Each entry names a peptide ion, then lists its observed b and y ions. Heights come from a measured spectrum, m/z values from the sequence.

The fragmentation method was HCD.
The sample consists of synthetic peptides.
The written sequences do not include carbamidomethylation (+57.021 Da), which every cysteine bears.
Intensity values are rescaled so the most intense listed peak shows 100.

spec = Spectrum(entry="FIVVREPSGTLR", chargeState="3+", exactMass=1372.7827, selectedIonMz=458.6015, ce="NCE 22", MZ=[175.119,261.160,288.203,315.682,360.228,372.724,389.251,446.272,458.254,507.788,533.304,557.322,613.864,630.357,744.440,759.400], intensity=[0.31,9.65,0.05,0.51,1.01,0.19,0.04,0.40,2.90,12.26,0.30,100.00,7.91,0.60,0.29,0.18], ion=["y1","b2","y2","y6 2+","b3","b6 2+","y3","y4","y8 2+","y9 2+","y5","y10 2+","y11 2+","y6","b6","y7"])

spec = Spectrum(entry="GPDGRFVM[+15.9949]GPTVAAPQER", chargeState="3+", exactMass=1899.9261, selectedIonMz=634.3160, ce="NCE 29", MZ=[155.081,175.119,265.140,270.108,300.659,365.188,432.220,438.705,467.216,483.231,484.762,515.742,529.273,566.266,586.790,600.310,615.800,630.299,636.324,651.319,671.347,729.368,770.416,816.420,871.463,873.933,876.403,933.425,968.516,1025.537,1131.525,1372.668], intensity=[5.51,8.54,15.95,5.81,2.76,1.39,3.17,5.04,5.03,3.16,5.80,3.03,59.67,13.04,2.12,47.63,5.34,4.38,1.46,5.37,100.00,17.08,27.95,3.37,16.74,8.25,18.75,16.20,8.49,10.71,4.98,2.26], ion=["b2","y1","y4 2+","b3","y5 2+","b7 2+","y3","b8 2+","b9 2+","b5","y9 2+","b10 2+","y4","b11 2+","y11 2+","y5","b12 2+","b6","y12 2+","b13 2+","y6","b7","y7","y15 2+","y8","y16 2+","b8","b9","y9","y10","b11","b14"])

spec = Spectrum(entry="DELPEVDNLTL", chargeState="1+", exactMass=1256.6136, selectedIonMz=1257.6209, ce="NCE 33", MZ=[132.102,233.150,245.077,358.161,455.214,584.256,674.372,683.325,798.352,900.467,912.395,1013.551,1025.479], intensity=[3.79,9.45,100.00,54.54,21.55,30.25,5.87,38.26,11.88,58.11,20.90,6.88,28.64], ion=["y1","y2","b2","b3","b4","b5","y6","b6","b7","y8","b8","y9","b9"])

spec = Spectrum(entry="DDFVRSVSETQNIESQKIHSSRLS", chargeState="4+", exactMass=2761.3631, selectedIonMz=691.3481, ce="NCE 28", MZ=[106.050,110.071,219.134,231.061,317.153,343.683,378.130,400.225,453.719,462.256,462.267,464.272,477.198,500.271,518.241,542.957,549.299,568.765,571.817,576.639,632.794,633.299,636.339,648.664,655.317,686.358,689.815,692.881,720.331,746.357,749.902,762.731,795.754,799.442,813.932,819.400,844.777,864.455,906.432,928.977,972.493,1035.474,1136.522,1264.580,1378.623], intensity=[5.94,4.41,1.62,9.59,1.53,2.76,10.21,3.14,2.52,11.68,11.68,2.88,3.16,8.16,4.98,5.86,12.76,8.93,25.78,16.37,3.85,8.26,100.00,3.73,2.77,22.97,10.21,50.20,5.72,8.83,85.50,4.42,4.46,8.14,18.09,26.56,7.00,13.12,13.22,3.39,7.51,27.88,9.76,3.57,2.26], ion=["y1","imm. H","y2","b2","b5 2+","y6 2+","b3","y7 2+","b8 2+","y12 3+","y4","y8 2+","b4","y13 3+","b9 2+","y14 3+","y5","b10 2+","y10 2+","y15 3+","b11 2+","b5","y11 2+","y17 3+","b17 3+","y6","b12 2+","y12 2+","b6","b13 2+","y13 2+","y20 3+","y21 3+","y7","y14 2+","b7","y22 3+","y15 2+","b8","y16 2+","y17 2+","b9","b10","b11","b12"])

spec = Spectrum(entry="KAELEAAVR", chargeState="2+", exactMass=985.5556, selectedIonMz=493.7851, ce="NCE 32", MZ=[175.119,200.139,274.187,329.182,329.698,345.224,357.195,394.219,416.262,429.738,442.266,545.304,571.309,642.346,658.388,713.383,787.431,812.451,858.468], intensity=[19.67,14.73,2.69,9.60,0.30,6.60,0.25,0.20,29.08,0.19,4.88,36.96,2.72,1.53,40.28,3.56,70.80,2.39,100.00], ion=["y1","b2","y2","b3","y6 2+","y3","b7 2+","y7 2+","y4","y8 2+","b4","y5","b5","b6","y6","b7","y7","b8","y8"])

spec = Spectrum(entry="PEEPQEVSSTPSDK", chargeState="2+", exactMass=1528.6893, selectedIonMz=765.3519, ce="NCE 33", MZ=[147.113,227.103,262.140,349.172,356.145,446.225,453.198,547.272,581.257,587.783,634.304,652.304,710.299,721.336,809.368,820.405,896.400,949.447,1077.506,1084.479,1174.559,1303.601,1383.591,1432.644], intensity=[8.60,98.73,8.98,6.84,100.00,77.20,2.90,15.06,7.45,38.13,15.58,3.18,11.87,60.99,6.87,29.35,3.19,24.06,7.97,2.16,89.89,17.49,1.40,7.24], ion=["y1","b2","y2","y3","b3","y4","b4","y5","b5","y11 2+","y6","y12 2+","b6","y7","b7","y8","b8","y9","y10","b10","y11","y12","b13","y13"])